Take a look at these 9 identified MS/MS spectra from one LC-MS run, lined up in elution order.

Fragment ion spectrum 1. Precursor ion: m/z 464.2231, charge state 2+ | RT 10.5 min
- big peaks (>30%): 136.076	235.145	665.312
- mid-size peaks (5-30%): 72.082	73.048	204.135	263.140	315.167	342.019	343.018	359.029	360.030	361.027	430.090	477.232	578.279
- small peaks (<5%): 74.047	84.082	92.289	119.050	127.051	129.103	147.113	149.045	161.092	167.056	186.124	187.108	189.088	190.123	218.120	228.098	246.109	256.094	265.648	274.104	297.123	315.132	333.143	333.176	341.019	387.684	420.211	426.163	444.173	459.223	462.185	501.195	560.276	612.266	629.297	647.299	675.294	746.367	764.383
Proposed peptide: YVSTGSEGK
Chance of being right: 99%
Next best: -
Mods: none
Precursor neutral mass: 926.432 Da
Order not shown by the fragments: none
Fragment matches:
72.082 → immonium V
84.082 → immonium K-NH3
129.103 → y1-H2O
136.076 → immonium Y
147.113 → y1
161.092 → int(ST-CO)
186.124 → y2-H2O
187.108 → y2-NH3
189.088 → int(ST)
204.135 → y2
228.098 → int(STG-H2O)
235.145 → a2
246.109 → int(STG)
256.094 → int(GSE-H2O)
263.140 → b2
274.104 → int(GSE)
315.167 → y3-H2O
333.143 → int(STGS)
333.176 → y3
420.211 → y4
459.223 → y5-H2O
477.232 → y5
578.279 → y6
647.299 → y7-H2O
665.312 → y7
746.367 → y8-H2O
764.383 → y8

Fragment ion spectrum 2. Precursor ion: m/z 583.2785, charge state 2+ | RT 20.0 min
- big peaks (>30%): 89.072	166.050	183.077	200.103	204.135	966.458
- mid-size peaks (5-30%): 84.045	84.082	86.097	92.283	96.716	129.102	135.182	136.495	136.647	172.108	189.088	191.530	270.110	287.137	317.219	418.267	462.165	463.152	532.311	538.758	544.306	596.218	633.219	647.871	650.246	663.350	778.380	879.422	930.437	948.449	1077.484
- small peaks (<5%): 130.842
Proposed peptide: AQSTDMNTLGK
Chance of being right: 99%
Next best: -
Mods: none
Precursor neutral mass: 1164.542 Da
Order not shown by the fragments: A1-Q2, G10-K11
Fragment matches:
84.045 → immonium Q-NH3
84.082 → immonium K-NH3
86.097 → immonium L/I
129.102 → y1-H2O
172.108 → a2
183.077 → b2-NH3
189.088 → int(ST)
200.103 → b2
204.135 → y2
270.110 → b3-NH3
287.137 → b3
317.219 → y3
418.267 → y4
462.165 → int(TDMN)
532.311 → y5
538.758 → y10-H2O 2+
663.350 → y6
778.380 → y7
879.422 → y8
948.449 → y9-H2O
966.458 → y9
1077.484 → y10-NH3

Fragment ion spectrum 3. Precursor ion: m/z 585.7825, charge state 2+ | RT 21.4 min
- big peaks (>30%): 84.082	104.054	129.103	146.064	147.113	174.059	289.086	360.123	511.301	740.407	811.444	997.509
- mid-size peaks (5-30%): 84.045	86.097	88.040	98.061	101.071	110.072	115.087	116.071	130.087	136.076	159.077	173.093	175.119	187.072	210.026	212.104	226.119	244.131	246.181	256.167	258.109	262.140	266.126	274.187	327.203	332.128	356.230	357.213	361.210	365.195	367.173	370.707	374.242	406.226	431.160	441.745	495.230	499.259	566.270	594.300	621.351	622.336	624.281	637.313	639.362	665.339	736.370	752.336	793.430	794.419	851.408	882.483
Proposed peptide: (+42.01)-MDAATQHQVK
Chance of being right: 99%
Next best: -
Mods: acetylation on the N-terminus
Precursor neutral mass: 1169.550 Da
Order not shown by the fragments: none
Fragment matches:
84.045 → immonium Q-NH3
84.082 → immonium K-NH3
88.040 → immonium D
101.071 → immonium Q
104.054 → immonium M
110.072 → immonium H
129.103 → y1-H2O
130.087 → y1-NH3
146.064 → a1
147.113 → y1
159.077 → int(DA-CO)
173.093 → int(AT)
174.059 → b1
187.072 → int(DA)
226.119 → int(AAT-H2O)
244.131 → int(AAT)
246.181 → y2
258.109 → int(DAA)
266.126 → int(QH)
289.086 → b2
332.128 → a3
356.230 → y3-H2O
357.213 → y3-NH3
360.123 → b3
365.195 → int(HQV)
367.173 → int(TQH)
370.707 → y6 2+
374.242 → y3
406.226 → y7 2+
431.160 → b4
441.745 → y8 2+
495.230 → int(TQHQ)
499.259 → y9 2+
511.301 → y4
622.336 → y5-NH3
639.362 → y5
740.407 → y6
793.430 → y7-H2O
794.419 → y7-NH3
811.444 → y7
882.483 → y8
997.509 → y9

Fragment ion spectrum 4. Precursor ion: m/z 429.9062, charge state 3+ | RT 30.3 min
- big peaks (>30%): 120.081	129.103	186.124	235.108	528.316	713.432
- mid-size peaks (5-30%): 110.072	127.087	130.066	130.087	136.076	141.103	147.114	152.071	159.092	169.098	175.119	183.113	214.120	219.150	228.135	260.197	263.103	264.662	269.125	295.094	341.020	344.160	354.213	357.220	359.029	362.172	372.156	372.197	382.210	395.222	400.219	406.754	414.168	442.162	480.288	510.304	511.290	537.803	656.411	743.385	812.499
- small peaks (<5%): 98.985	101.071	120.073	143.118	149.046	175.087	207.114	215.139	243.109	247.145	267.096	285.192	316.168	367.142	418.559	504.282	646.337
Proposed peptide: NVDFVGKPGNLK
Chance of being right: 99%
Next best: -
Mods: none
Precursor neutral mass: 1286.697 Da
Order not shown by the fragments: N1-V2, P8-N10
Fragment matches:
120.081 → immonium F
129.103 → y1-H2O
130.087 → y1-NH3
147.114 → y1
186.124 → a2
214.120 → b2
219.150 → int(FV-CO)
228.135 → int(NL)
235.108 → int(DF-CO)
247.145 → int(FV)
260.197 → y2
263.103 → int(DF)
264.662 → y5 2+
269.125 → int(PGN)
285.192 → int(VGK)
357.220 → y7 2+
362.172 → int(VDF)
382.210 → int(PGNL)
406.754 → y8 2+
480.288 → y9 2+
511.290 → y5-NH3
528.316 → y5
537.803 → y10 2+
656.411 → y6
713.432 → y7
812.499 → y8

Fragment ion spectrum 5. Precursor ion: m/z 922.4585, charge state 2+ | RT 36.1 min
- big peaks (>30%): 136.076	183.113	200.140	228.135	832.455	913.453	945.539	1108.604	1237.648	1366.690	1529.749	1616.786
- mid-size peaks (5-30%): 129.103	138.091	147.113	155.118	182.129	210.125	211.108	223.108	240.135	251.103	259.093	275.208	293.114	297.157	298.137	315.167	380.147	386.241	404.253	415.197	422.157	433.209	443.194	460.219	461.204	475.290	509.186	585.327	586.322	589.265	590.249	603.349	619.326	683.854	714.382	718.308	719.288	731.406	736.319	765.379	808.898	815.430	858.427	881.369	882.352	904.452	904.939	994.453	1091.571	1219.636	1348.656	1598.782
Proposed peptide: QVSYEEYLTQQAEKK
Chance of being right: 99%
Next best: -
Mods: none
Precursor neutral mass: 1842.902 Da
Order not shown by the fragments: none
Fragment matches:
129.103 → y1-H2O
136.076 → immonium Y
147.113 → y1
200.140 → a2
210.125 → b2-H2O
211.108 → b2-NH3
223.108 → int(SY-CO)
228.135 → b2
251.103 → int(SY)
259.093 → int(EE)
275.208 → y2
293.114 → int(YE)
297.157 → b3-H2O
298.137 → b3-NH3
315.167 → b3
380.147 → int(SYE)
386.241 → y3-H2O
404.253 → y3
422.157 → int(YEE)
460.219 → b4-H2O
461.204 → b4-NH3
475.290 → y4
509.186 → int(SYEE)
586.322 → y5-NH3
589.265 → b5-H2O
590.249 → b5-NH3
603.349 → y5
619.326 → y10 2+
683.854 → y11 2+
714.382 → y6-NH3
718.308 → b6-H2O
719.288 → b6-NH3
731.406 → y6
736.319 → b6
765.379 → y12 2+
808.898 → y13 2+
815.430 → y7-NH3
832.455 → y7
858.427 → y14 2+
881.369 → b7-H2O
882.352 → b7-NH3
913.453 → p-H2O 2+
945.539 → y8
994.453 → b8-H2O
1091.571 → y9-NH3
1108.604 → y9
1219.636 → y10-H2O
1237.648 → y10
1366.690 → y11
1529.749 → y12
1598.782 → y13-H2O
1616.786 → y13

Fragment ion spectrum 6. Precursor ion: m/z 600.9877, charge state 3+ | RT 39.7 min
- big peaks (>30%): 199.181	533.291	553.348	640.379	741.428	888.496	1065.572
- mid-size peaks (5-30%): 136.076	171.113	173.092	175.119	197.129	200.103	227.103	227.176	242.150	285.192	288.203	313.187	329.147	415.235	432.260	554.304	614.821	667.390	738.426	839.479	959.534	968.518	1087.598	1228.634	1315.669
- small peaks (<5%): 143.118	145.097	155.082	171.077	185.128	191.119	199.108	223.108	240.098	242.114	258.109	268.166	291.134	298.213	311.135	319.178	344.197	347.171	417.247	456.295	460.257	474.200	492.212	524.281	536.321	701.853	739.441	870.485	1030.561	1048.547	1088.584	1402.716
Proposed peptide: ILATSSYPETAIHEIR
Chance of being right: 99%
Next best: -
Mods: none
Precursor neutral mass: 1799.941 Da
Order not shown by the fragments: none
Fragment matches:
136.076 → immonium Y
145.097 → int(AT-CO)
155.082 → int(AT-H2O)
173.092 → int(AT)
175.119 → y1
185.128 → int(LA)
199.108 → int(PE-CO)
199.181 → a2
227.103 → int(PE)
227.176 → b2
288.203 → y2
298.213 → b3
417.247 → y3
524.281 → y9-H2O 2+
533.291 → y9 2+
554.304 → y4
614.821 → y10 2+
667.390 → y5
701.853 → y12 2+
738.426 → y6
839.479 → y7
968.518 → y8
1048.547 → y9-NH3
1065.572 → y9
1228.634 → y10
1315.669 → y11
Apparently also in the isolation window: LGAAFTSPPIAR (2+, m/z 600.84): b2 171.113, b3 242.150, b4 313.187, y4 456.295, b5 460.257, y5 553.348, y6 640.379, y7 741.428, y8 888.496, y9 959.534, y11 1087.598

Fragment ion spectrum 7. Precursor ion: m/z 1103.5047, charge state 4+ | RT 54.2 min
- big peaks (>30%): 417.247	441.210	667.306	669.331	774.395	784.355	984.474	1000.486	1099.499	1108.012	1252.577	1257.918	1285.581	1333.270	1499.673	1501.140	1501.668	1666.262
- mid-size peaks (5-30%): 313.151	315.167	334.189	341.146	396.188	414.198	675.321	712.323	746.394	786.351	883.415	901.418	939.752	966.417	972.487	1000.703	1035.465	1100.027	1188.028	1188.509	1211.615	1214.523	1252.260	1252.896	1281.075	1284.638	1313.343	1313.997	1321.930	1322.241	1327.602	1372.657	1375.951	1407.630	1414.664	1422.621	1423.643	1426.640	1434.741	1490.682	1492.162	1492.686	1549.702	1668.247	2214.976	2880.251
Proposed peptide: (+42.01)-GSLNPEPSQQPHVPSPGVWC(+57.02)PSVTFFNHADDTVDHDAQAK
Chance of being right: 90%
Next best: -
Mods: acetylation on the N-terminus and carbamidomethylation on C20
Precursor neutral mass: 4409.990 Da
Order not shown by the fragments: G1-N4, P5-E6, P7-Q10, P11-V13, P14-S15, P16-V18, P21-V23, T24-N27, H35-D36, A37-K40
Fragment matches:
313.151 → int(PSQ)
315.167 → int(SLN)
334.189 → int(PHV)
341.146 → int(NPE)
396.188 → b4-H2O
414.198 → b4
417.247 → y4
441.210 → int(PSQQ)
667.306 → int(PEPSQQ)
669.331 → y6
675.321 → int(PSQQPH)
784.355 → y7
883.415 → y8
966.417 → y17 2+
984.474 → y9
1099.499 → y10
1108.012 → y20 2+
1188.028 → y21 2+
1214.523 → y11
1257.918 → y34 3+
1281.075 → y22 2+
1285.581 → y12
1333.270 → y36 3+
1407.630 → y25 2+
1422.621 → y13
1490.682 → y27-H2O 2+
1499.673 → y27 2+
1666.262 → y30 2+
2214.976 → y20

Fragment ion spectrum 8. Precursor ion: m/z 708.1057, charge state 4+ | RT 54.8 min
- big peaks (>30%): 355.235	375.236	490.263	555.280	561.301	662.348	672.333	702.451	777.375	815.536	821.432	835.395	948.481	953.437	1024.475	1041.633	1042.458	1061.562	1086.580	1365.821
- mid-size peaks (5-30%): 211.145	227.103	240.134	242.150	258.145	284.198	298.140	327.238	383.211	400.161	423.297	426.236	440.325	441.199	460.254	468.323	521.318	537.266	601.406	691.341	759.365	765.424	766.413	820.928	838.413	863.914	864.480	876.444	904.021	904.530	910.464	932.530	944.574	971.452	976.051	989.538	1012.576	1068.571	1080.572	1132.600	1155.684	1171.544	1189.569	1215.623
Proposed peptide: ESLELHFDAFPAEKEPLVDTADSLR
Chance of being right: 90%
Next best: -
Mods: none
Precursor neutral mass: 2828.394 Da
Order not shown by the fragments: E1-D8, A9-F10, P11-K14, P16-L17, S23-R25
Fragment matches:
298.140 → int(PAE)
375.236 → y3
400.161 → int(HFD)
426.236 → int(PAEK)
441.199 → b4-H2O
490.263 → y4
555.280 → int(PAEKE)
561.301 → y5
662.348 → y6
691.341 → b6-H2O
759.365 → y7-H2O
777.375 → y7
820.928 → y15 2+
821.432 → y15 2+ isotope
838.413 → b7-H2O
876.444 → y8
953.437 → b8-H2O
971.452 → b8
1024.475 → b9-H2O
1068.571 → y10-H2O
1086.580 → y10
1171.544 → b10-H2O
1215.623 → y11
Apparently also in the isolation window: VASGPDTKPLNPELTSLLLR (3+, m/z 707.74): b3 258.145, y5 601.406, y6 702.451, y7 815.536, y8 944.574, y9 1041.633, b11 1080.572, y12 1365.821

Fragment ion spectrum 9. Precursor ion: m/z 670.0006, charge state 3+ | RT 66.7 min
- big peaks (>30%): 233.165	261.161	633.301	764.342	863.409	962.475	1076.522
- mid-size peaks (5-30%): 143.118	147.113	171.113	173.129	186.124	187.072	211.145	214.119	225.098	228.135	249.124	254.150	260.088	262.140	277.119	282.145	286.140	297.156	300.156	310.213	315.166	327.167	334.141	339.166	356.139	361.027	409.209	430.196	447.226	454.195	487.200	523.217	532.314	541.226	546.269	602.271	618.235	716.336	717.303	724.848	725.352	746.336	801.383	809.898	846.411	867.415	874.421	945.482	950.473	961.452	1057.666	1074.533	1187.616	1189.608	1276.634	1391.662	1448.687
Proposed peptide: LFEGLGDSLNVVMSHFDK
Chance of being right: 99%
Next best: -
Mods: none
Precursor neutral mass: 2006.980 Da
Order not shown by the fragments: L1-F2
Fragment matches:
143.118 → int(GL-CO)
147.113 → y1
171.113 → int(GL)
186.124 → int(NV-CO)
187.072 → int(EG)
214.119 → int(NV)
225.098 → int(SH)
228.135 → int(LN)
233.165 → a2
249.124 → int(FE-CO)
260.088 → int(GDS)
261.161 → b2
262.140 → y2
277.119 → int(FE)
282.145 → int(EGL-H2O)
286.140 → int(LGD)
297.156 → int(SLN-H2O)
300.156 → int(EGL)
315.166 → int(SLN)
334.141 → int(FEG)
356.139 → int(MSH)
409.209 → y3
430.196 → int(DSLN)
447.226 → b4
546.269 → y4
633.301 → y5
716.336 → y13-NH3 2+
724.848 → y13 2+
725.352 → y13 2+ isotope
746.336 → y6-H2O
764.342 → y6
801.383 → b8-H2O
809.898 → y15 2+
863.409 → y7
874.421 → y16 2+
962.475 → y8
1076.522 → y9
1189.608 → y10
1276.634 → y11
1391.662 → y12
1448.687 → y13

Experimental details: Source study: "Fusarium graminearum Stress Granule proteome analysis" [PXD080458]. Taxon: Fusarium graminearum. Conditions of this sample: extract: stress granule-enriched fraction. For digestion, trypsin was used. The instrument in this experiment was Q Exactive.